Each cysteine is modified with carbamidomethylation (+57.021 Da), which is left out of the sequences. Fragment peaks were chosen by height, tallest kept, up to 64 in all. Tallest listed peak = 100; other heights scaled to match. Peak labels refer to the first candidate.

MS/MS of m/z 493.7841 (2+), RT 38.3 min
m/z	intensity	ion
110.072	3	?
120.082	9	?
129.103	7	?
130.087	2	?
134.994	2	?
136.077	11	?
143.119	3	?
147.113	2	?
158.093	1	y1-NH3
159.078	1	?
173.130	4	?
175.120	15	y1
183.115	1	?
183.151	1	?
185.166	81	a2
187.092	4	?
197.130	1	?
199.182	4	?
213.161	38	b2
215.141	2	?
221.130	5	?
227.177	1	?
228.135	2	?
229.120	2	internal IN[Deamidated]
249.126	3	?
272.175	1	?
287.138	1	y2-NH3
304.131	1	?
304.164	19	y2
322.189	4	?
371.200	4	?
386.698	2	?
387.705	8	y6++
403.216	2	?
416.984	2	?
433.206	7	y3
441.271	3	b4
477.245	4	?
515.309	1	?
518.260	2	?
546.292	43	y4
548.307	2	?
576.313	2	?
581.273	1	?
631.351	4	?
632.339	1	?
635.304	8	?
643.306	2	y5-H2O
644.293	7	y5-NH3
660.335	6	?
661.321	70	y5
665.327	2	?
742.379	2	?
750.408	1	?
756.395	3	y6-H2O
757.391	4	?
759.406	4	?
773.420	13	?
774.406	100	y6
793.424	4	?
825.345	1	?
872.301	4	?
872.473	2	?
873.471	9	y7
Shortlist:
1) LVIN[Deamidated]LEER, probability 99%
Modifications: deamidation on N4 | Molecular formula: C43H75N11O15 | Calculated mass: 985.5444 Da | Cleavages seen: 7 of 7 | Protein: Polycomb group RING finger protein 6 (PCGF6, Q9BYE7) | Neutral mass: 985.554 Da | Order not fixed by the main ion series: none

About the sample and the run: This one is from Homo sapiens. The digest was prepared with trypsin. The spectra were recorded with HCD fragmentation.